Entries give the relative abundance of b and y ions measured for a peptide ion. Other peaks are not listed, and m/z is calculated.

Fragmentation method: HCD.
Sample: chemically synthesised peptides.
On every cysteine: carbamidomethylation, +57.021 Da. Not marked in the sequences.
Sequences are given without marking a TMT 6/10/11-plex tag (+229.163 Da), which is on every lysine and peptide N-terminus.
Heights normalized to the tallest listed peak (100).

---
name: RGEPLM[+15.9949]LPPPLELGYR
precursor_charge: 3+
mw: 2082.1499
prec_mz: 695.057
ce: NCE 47
mz: [175.119,193.639,222.150,286.671,335.198,338.182,386.271,391.740,395.204,424.237,443.293,465.257,472.764,508.288,521.799,570.326,572.335,637.330,669.388,750.414,782.472,788.442,847.467,929.508,944.520,1041.573,1042.592,1154.657]
intensity: [32,3,4,54,78,4,14,100,14,14,5,55,22,43,7,2,28,19,10,17,31,5,54,8,37,24,13,2]
label: ["y1","b1++","b2++","b3++","b4++","y2","b1","b5++","y3","y7++","b2","b6++","y8++","y4","b7++","b8++","b3","y5","b4","y6","b5","b12++","y7","b6","y8","y9","b7","y10"]

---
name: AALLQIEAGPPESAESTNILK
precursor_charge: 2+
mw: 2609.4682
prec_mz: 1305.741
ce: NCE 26
mz: [372.244,376.276,485.328,489.360,598.413,726.471,839.555,904.567,968.598,1039.635,1096.656,1514.826,1571.848]
intensity: [17,67,50,33,67,67,83,17,67,100,100,50,33]
label: ["b2","y1","b3","y2","b4","b5","b6","y6","b7","b8","b9","y12","y13"]

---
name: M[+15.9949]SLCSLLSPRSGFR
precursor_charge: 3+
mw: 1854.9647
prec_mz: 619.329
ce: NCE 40
mz: [175.119,322.187,360.201,377.206,379.209,403.717,460.259,464.238,466.241,516.801,560.317,577.322,640.332,696.874,719.395,737.352,739.389,740.390,767.900,824.384,919.511,937.468,1032.595,1119.627,1279.658,1479.774]
intensity: [100,5,28,6,11,12,7,16,38,16,16,24,21,78,12,12,5,66,9,24,12,6,6,7,7,5]
label: ["y1","y2","y6++","b1","y3","y7++","y8++","b2","y4","y9++","y10++","b3","y11++","y12++","y6","b4","b11++","y13++","b12++","b5","y8","b6","y9","y10","y11","y13"]

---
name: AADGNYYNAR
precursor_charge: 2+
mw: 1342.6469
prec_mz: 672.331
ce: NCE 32
mz: [175.119,246.156,301.207,360.199,372.244,487.271,523.262,544.293,686.326,800.369,821.399,857.390,972.417,984.462,1043.454,1098.505,1169.542]
intensity: [35,87,26,4,16,100,3,5,4,2,51,97,14,26,29,22,17]
label: ["y1","y2","b1","y3","b2","b3","y4","b4","y5","y6","b6","y7","y8","b7","y9","b8","b9"]

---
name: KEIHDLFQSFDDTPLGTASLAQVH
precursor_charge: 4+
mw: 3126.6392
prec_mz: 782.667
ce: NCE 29
mz: [156.077,255.145,358.739,361.218,383.204,398.913,413.725,415.281,447.936,454.241,483.810,490.622,519.633,541.324,547.304,567.325,568.656,587.428,597.866,606.998,645.340,654.357,671.400,679.023,711.374,716.471,725.394,735.429,749.068,768.076,778.945,801.758,826.442,829.555,852.480,883.463,909.993,967.507,991.531,996.547,1018.030,1093.600,1123.099,1151.610]
intensity: [37,13,2,2,10,2,2,1,4,27,8,13,14,25,91,15,3,2,28,30,72,40,36,100,24,2,29,54,8,9,30,3,24,2,17,70,30,64,2,43,91,53,5,3]
label: ["y1","y2","b2++","b5+++","y3","b6+++","y8++","b3++","b7+++","y4","b4++","b8+++","b9+++","b5++","y11++","y5","b10+++","b1","b6++","b11+++","b12+++","y6","b7++","b13+++","b14+++","b2","y7","b8++","b15+++","b16+++","b9++","b17+++","y8","b3","b10++","y9","b11++","b12++","b23+++","y10","b13++","y11","b15++","b16++"]

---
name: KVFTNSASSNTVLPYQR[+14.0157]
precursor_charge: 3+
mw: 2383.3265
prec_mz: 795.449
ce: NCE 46
mz: [189.135,289.158,294.218,317.193,343.752,417.286,467.810,480.257,524.831,568.347,577.309,587.428,603.866,647.382,686.497,690.393,690.898,747.919,789.462,833.565,890.509,934.613,1004.552,1048.656,1091.584,1135.688,1178.616,1206.725,1494.832]
intensity: [100,5,53,13,49,60,43,12,92,60,64,56,32,21,17,28,6,8,13,10,7,6,4,10,4,4,5,3,2]
label: ["y1","y4++","b1++","y2","b2++","b3++","b4++","y3","b5++","b6++","y4","b1","b7++","b8++","b2","y5","b9++","b10++","y6","b3","y7","b4","y8","b5","y9","b6","y10","b7","b10"]